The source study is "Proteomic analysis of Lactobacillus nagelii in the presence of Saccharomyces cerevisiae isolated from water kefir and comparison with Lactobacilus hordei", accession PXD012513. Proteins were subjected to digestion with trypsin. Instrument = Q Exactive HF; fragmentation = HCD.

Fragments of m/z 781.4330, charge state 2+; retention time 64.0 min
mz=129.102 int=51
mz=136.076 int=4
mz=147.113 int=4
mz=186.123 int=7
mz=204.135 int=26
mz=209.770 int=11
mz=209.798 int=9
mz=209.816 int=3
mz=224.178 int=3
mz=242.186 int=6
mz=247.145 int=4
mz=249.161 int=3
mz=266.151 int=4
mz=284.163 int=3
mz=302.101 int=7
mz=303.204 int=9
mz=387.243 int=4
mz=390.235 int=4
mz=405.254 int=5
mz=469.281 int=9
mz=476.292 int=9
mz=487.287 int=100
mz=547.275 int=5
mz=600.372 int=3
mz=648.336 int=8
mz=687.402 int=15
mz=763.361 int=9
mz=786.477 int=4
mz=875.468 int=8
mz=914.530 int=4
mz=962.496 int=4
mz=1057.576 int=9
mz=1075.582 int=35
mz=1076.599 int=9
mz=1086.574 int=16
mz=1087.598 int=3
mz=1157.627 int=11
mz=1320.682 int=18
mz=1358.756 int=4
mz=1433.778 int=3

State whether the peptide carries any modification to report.
None.

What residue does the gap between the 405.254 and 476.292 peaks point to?
With a residue mass of 71.037, alanine (A) matches the gap of 71.038.

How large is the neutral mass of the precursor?
1560.851 Da = 2 × (m/z − 1.00728).

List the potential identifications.
KLYAGDQVSIPSVGK (confidence 99%)

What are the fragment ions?
y1-H2O	129.102
immonium Y	136.076
y1	147.113
y2-H2O	186.123
y2	204.135
b2-H2O	224.178
b2	242.186
PSV-H2O internal	266.151
PSV internal	284.163
y3	303.204
b3-H2O	387.243
y4	390.235
b3	405.254
y5-H2O	469.281
b4	476.292
y5	487.287
y6	600.372
b6	648.336
y7	687.402
y8	786.477
b8	875.468
y9	914.530
b9	962.496
b10-H2O	1057.576
b10	1075.582
y11	1086.574
y12	1157.627
y13	1320.682
b13	1358.756
y14	1433.778

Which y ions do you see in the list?
y1, y2, y3, y4, y5, y6, y7, y8, y9, y11, y12, y13 and y14.

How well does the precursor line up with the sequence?
The expected m/z is 781.4329, making the error +0.2 ppm.

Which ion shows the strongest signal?
mz=487.287; ion=y5; description=the last 5 residues (PSVGK), charge 1+

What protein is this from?
RNA-binding protein (BSQ49_00020, A0A3Q8CRV4, Liquorilactobacillus hordei), residues 52 to 66.